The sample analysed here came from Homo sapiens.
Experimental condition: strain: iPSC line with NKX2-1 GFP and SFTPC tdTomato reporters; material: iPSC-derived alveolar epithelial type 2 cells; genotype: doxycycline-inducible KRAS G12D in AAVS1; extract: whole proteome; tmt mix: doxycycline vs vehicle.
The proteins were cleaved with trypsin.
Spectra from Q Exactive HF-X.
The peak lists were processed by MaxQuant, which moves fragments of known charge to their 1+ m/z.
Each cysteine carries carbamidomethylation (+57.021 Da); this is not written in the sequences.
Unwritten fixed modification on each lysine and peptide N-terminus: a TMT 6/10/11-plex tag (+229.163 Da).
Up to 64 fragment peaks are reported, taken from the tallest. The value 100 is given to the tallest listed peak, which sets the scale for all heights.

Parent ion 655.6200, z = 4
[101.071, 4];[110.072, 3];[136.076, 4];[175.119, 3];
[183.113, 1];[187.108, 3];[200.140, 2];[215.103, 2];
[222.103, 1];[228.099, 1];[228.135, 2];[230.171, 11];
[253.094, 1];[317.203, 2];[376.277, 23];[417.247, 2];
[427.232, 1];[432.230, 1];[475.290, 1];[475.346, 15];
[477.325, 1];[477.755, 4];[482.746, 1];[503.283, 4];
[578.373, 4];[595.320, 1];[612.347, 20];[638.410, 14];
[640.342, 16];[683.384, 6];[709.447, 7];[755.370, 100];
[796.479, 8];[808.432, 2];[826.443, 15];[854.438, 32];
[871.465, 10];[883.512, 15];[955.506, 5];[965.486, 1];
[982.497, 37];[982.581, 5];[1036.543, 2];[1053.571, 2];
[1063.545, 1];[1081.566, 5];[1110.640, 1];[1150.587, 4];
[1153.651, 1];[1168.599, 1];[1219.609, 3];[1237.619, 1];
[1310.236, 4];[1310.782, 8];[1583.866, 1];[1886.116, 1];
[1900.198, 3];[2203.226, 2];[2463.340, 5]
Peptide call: SDIKLFKHNDMADLER 0.90
Mods: only the fixed ones
Formula: C107[13C]12H194N27[15N]3O33S
Precursor mass error: +1.9 ppm
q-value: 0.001
Organism: Homo sapiens
Precursor neutral mass: 2618.451 Da
Labelled peaks:
H immonium	110.072
y(1)	175.119
intact tag	230.171
b(1)	317.203
y(3)	417.247
b(2)	432.230
prec(2+)	1310.236
b(10)	1886.116
b(13)	2203.226